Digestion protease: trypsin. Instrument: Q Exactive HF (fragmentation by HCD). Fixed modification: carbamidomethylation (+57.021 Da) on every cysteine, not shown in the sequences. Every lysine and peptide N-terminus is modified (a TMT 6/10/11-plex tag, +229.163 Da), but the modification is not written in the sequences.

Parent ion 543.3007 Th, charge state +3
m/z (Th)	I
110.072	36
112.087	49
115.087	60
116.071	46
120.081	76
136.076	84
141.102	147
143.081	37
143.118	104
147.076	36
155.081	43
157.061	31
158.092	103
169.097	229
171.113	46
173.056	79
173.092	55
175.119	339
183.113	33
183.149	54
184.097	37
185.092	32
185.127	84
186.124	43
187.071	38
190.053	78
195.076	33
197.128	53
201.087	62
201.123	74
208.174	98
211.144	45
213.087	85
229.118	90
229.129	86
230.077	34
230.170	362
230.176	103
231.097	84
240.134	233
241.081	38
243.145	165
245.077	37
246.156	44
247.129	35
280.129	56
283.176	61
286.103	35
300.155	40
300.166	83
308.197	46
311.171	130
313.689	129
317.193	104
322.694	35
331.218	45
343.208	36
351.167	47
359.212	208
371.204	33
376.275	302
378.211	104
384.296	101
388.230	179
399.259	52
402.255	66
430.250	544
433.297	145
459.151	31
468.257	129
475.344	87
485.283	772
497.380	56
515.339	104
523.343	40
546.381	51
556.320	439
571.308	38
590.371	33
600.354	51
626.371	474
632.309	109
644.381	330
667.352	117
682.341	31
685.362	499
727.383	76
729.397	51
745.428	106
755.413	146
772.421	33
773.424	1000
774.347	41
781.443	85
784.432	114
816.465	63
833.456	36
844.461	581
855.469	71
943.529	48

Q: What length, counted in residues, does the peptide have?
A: Residues: 14.

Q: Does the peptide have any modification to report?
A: None to report.

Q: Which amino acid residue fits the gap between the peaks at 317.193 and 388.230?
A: It works out to 71.037, which fits alanine (A) (residue mass 71.037).

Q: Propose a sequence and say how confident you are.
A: EAITEAVEAPAAAR, probability 0.99

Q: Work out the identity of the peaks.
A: 112.087 Imm-R-NH3; 115.087 internal AA-CO; 141.102 internal AP-CO; 143.081 internal AA; 143.118 internal AV-CO; 158.092 y1-NH3; 169.097 internal AP; 171.113 internal AV; 173.092 internal EA-CO; 175.119 y1; 185.127 internal AI; 201.087 internal EA; 201.123 internal VE-CO; 213.087 internal TE-H2O; 229.118 internal VE; 229.129 y2-NH3; 230.170 tag ion; 231.097 internal TE; 240.134 internal APA; 243.145 y5++; 246.156 y2; 300.155 internal EAV; 300.166 y3-NH3; 311.171 internal APAA; 317.193 y3; 331.218 a1; 359.212 b1; 371.204 y4-NH3; 388.230 y4; 402.255 a2; 430.250 b2; 468.257 y5-NH3; 485.283 y5; 515.339 a3; 556.320 y6; 626.371 b4-H2O; 644.381 b4; 667.352 y7-H2O; 685.362 y7; 745.428 a5; 755.413 b5-H2O; 773.424 b5; 784.432 y8; 816.465 a6; 844.461 b6; 855.469 y9; 943.529 b7

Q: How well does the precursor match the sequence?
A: From the calculated m/z, 543.2999, an error of +1.4 ppm follows.

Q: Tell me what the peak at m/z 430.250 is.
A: m/z: 430.250 | Ion: b2 | Description: the first 2 residues (EA), charge 1+